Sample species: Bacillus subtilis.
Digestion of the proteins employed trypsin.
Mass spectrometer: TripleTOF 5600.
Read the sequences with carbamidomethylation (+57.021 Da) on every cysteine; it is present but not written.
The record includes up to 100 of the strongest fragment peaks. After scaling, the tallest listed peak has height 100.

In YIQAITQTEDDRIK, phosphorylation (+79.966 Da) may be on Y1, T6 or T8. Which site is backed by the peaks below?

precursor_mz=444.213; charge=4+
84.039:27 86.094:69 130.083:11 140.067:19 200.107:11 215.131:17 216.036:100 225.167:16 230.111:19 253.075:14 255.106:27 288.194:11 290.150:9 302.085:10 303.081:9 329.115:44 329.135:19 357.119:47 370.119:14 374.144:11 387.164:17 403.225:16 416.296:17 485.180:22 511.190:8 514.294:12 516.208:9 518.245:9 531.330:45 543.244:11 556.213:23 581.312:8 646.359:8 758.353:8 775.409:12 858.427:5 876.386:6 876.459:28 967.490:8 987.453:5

A fit to b2 at 357.119, b3 at 485.180 and b4 at 556.213 is obtained with Y1 and not with T6. The evidence from b2 at 357.119, b4 at 556.213 and y7 at 876.459 fits Y1 and not T8. The modification is placed on Y1, which gives Y[Phospho]IQAITQTEDDRIK.

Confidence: high, 99%
Fragment assignments: 416.296 [y3], 531.330 [y4], 646.359 [y5], 775.409 [y6], 876.459 [y7], 357.119 [b2], 485.180 [b3], 556.213 [b4], 514.294 [y4-NH3], 758.353 [y6-NH3], 858.427 [y7-H2O], 387.164 [int(DDR)], 516.208 [int(EDDR)], 86.094 [Imm-L/I]